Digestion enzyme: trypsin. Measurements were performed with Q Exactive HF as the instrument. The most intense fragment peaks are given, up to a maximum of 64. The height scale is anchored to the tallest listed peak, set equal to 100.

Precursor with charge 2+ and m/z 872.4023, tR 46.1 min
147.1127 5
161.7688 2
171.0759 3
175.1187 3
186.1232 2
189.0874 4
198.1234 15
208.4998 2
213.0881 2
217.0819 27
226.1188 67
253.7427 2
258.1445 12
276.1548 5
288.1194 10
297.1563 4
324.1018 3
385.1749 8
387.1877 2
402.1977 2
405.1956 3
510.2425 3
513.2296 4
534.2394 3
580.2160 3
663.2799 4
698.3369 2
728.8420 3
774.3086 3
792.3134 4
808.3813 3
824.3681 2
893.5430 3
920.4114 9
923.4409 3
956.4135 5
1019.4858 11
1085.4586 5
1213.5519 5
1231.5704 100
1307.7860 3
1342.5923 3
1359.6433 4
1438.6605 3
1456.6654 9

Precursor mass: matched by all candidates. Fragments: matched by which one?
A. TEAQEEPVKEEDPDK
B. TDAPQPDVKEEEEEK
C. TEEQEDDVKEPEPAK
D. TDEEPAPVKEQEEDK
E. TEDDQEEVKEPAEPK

B; TDAPQPDVKEEEEEK.

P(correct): 0.99
Ion assignments:
147.1127,y1
189.0874,a2
198.1234,int(PQ-28)
213.0881,int(PD)
217.0819,b2
226.1188,int(PQ)
258.1445,y2-18
276.1548,y2
288.1194,b3
297.1563,int(APQ)
385.1749,b4
387.1877,y3-18
405.1956,y3
510.2425,y8^2
513.2296,b5
534.2394,y4
663.2799,y5
698.3369,int(PDVKEE)
728.8420,y12^2
774.3086,y6-18
792.3134,y6
824.3681,b8
920.4114,y7
1019.4858,y8
1213.5519,y10-18
1231.5704,y10
1342.5923,y11-17
1359.6433,y11
1438.6605,y12-18
1456.6654,y12